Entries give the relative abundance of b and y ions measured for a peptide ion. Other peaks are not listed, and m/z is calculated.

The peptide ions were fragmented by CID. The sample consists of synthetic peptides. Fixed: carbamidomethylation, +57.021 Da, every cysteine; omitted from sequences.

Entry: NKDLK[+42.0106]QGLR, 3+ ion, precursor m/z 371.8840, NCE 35
mz=175.119 int=3 (y1)
mz=237.145 int=11 (y4++)
mz=243.145 int=4 (b2)
mz=288.203 int=4 (y2)
mz=321.184 int=100 (b5++)
mz=322.198 int=12 (y5++)
mz=345.224 int=51 (y3)
mz=358.172 int=4 (b3)
mz=378.740 int=4 (y6++)
mz=385.214 int=27 (b6++)
mz=413.725 int=2 (b7++)
mz=436.253 int=10 (y7++)
mz=470.267 int=4 (b8++)
mz=471.256 int=7 (b4)
mz=473.283 int=92 (y4)
mz=500.301 int=8 (y8++)
mz=641.362 int=8 (b5)

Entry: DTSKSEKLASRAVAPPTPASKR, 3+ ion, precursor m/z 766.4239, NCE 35
mz=378.722 int=1 (y7++)
mz=427.248 int=34 (y8++)
mz=432.209 int=2 (b4)
mz=462.767 int=3 (y9++)
mz=519.241 int=3 (b5)
mz=558.336 int=11 (y5)
mz=602.320 int=5 (b11++)
mz=625.870 int=2 (y12++)
mz=637.839 int=5 (b12++)
mz=648.284 int=5 (b6)
mz=659.383 int=5 (y6)
mz=669.386 int=9 (y13++)
mz=687.373 int=34 (b13++)
mz=704.905 int=13 (y14++)
mz=722.891 int=67 (b14++)
mz=756.436 int=25 (y7)
mz=761.447 int=2 (y15++)
mz=776.378 int=3 (b7)
mz=819.944 int=1 (b16++)
mz=825.494 int=33 (y16++)
mz=853.489 int=72 (y8)
mz=870.468 int=2 (b17++)
mz=889.463 int=13 (b8)
mz=890.015 int=34 (y17++)
mz=918.994 int=2 (b18++)
mz=924.526 int=40 (y9)
mz=933.531 int=100 (y18++)
mz=954.513 int=3 (b19++)
mz=960.500 int=3 (b9)
mz=997.579 int=7 (y19++)
mz=998.029 int=8 (b20++)
mz=1023.595 int=9 (y10)
mz=1041.095 int=13 (y20++)
mz=1047.532 int=2 (b10)
mz=1062.076 int=16 (b21++)
mz=1094.632 int=5 (y11)
mz=1373.738 int=3 (b13)
mz=1444.775 int=13 (b14)

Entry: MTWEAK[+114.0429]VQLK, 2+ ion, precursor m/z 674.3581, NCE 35
mz=233.095 int=3 (b2)
mz=260.197 int=9 (y2)
mz=365.235 int=1 (y5++)
mz=388.255 int=14 (y3)
mz=400.753 int=13 (y6++)
mz=419.175 int=3 (b3)
mz=431.200 int=3 (b6++)
mz=465.274 int=2 (y7++)
mz=480.734 int=2 (b7++)
mz=487.324 int=28 (y4)
mz=544.763 int=3 (b8++)
mz=548.217 int=11 (b4)
mz=558.314 int=100 (y8++)
mz=601.305 int=12 (b9++)
mz=608.838 int=20 (y9++)
mz=619.254 int=11 (b5)
mz=729.462 int=34 (y5)
mz=800.499 int=56 (y6)
mz=861.392 int=21 (b6)
mz=929.541 int=30 (y7)
mz=960.461 int=13 (b7)
mz=1088.519 int=9 (b8)
mz=1115.621 int=15 (y8)
mz=1201.603 int=16 (b9)
mz=1216.668 int=2 (y9)

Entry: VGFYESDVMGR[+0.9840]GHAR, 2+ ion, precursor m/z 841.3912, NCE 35
mz=246.156 int=2 (y2)
mz=304.166 int=4 (b3)
mz=383.215 int=15 (y3)
mz=440.236 int=100 (y4)
mz=442.730 int=1 (y8++)
mz=467.229 int=1 (b4)
mz=500.243 int=3 (y9++)
mz=543.759 int=4 (y10++)
mz=596.271 int=14 (b5)
mz=597.322 int=13 (y5)
mz=621.777 int=1 (b11++)
mz=650.287 int=11 (b12++)
mz=654.343 int=64 (y6)
mz=683.304 int=8 (b6)
mz=689.812 int=22 (y12++)
mz=718.817 int=3 (b13++)
mz=754.335 int=9 (b14++)
mz=763.346 int=28 (y13++)
mz=785.384 int=63 (y7)
mz=791.857 int=16 (y14++)
mz=798.330 int=74 (b7)
mz=884.452 int=43 (y8)
mz=897.399 int=19 (b8)
mz=999.479 int=18 (y9)
mz=1028.439 int=24 (b9)
mz=1085.461 int=16 (b10)
mz=1086.511 int=51 (y10)
mz=1215.553 int=21 (y11)
mz=1242.546 int=5 (b11)
mz=1299.567 int=7 (b12)
mz=1378.617 int=6 (y12)
mz=1436.626 int=6 (b13)
mz=1507.663 int=9 (b14)

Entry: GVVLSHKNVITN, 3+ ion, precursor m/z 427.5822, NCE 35
mz=133.061 int=2 (y1)
mz=157.097 int=9 (b2)
mz=234.108 int=2 (y2)
mz=256.166 int=2 (b3)
mz=369.250 int=3 (b4)
mz=413.233 int=2 (y7++)
mz=418.243 int=2 (b8++)
mz=456.749 int=5 (y8++)
mz=467.777 int=1 (b9++)
mz=513.291 int=20 (y9++)
mz=524.319 int=6 (b10++)
mz=562.825 int=100 (y10++)
mz=574.843 int=13 (b11++)

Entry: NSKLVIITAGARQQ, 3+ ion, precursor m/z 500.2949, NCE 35
mz=275.135 int=3 (y2)
mz=280.151 int=3 (y5++)
mz=315.670 int=13 (y6++)
mz=328.211 int=1 (b6++)
mz=330.177 int=1 (b3)
mz=366.193 int=23 (y7++)
mz=384.753 int=9 (b7++)
mz=422.735 int=5 (y8++)
mz=431.236 int=9 (y3)
mz=435.276 int=25 (b8++)
mz=443.261 int=1 (b4)
mz=470.795 int=24 (b9++)
mz=479.277 int=4 (y9++)
mz=534.824 int=12 (b11++)
mz=542.330 int=7 (b5)
mz=559.295 int=100 (y5)
mz=612.875 int=14 (b12++)
mz=630.332 int=15 (y6)
mz=649.401 int=2 (y12++)
mz=655.414 int=11 (b6)
mz=676.904 int=15 (b13++)
mz=731.379 int=9 (y7)
mz=768.498 int=15 (b7)
mz=869.545 int=6 (b8)
mz=940.583 int=1 (b9)

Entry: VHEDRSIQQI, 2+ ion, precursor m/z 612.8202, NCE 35
mz=237.135 int=19 (b2)
mz=260.160 int=5 (y2)
mz=366.177 int=6 (b3)
mz=388.219 int=2 (y3)
mz=419.214 int=3 (b7++)
mz=481.204 int=3 (b4)
mz=483.244 int=15 (b8++)
mz=547.273 int=100 (b9++)
mz=563.286 int=36 (y9++)
mz=637.305 int=3 (b5)
mz=724.337 int=2 (b6)
mz=744.436 int=4 (y6)
mz=837.421 int=18 (b7)
mz=859.463 int=9 (y7)
mz=965.480 int=26 (b8)
mz=988.506 int=35 (y8)

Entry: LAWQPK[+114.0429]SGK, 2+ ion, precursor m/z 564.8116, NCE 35
mz=185.128 int=2 (b2)
mz=204.134 int=3 (y2)
mz=291.166 int=5 (y3)
mz=315.682 int=4 (y5++)
mz=371.208 int=12 (b3)
mz=472.751 int=78 (y7++)
mz=499.266 int=23 (b4)
mz=508.270 int=16 (y8++)
mz=533.304 int=5 (y4)
mz=630.357 int=100 (y5)
mz=758.416 int=17 (y6)
mz=838.457 int=4 (b6)
mz=925.489 int=1 (b7)
mz=944.495 int=9 (y7)
mz=1015.532 int=1 (y8)

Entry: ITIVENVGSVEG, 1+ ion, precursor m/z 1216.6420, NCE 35
mz=547.272 int=4 (y6)
mz=556.334 int=2 (b5)
mz=661.315 int=11 (y7)
mz=670.377 int=9 (b6)
mz=769.445 int=38 (b7)
mz=790.358 int=8 (y8)
mz=826.467 int=13 (b8)
mz=889.426 int=8 (y9)
mz=913.499 int=21 (b9)
mz=1002.510 int=4 (y10)
mz=1012.567 int=100 (b10)
mz=1141.610 int=96 (b11)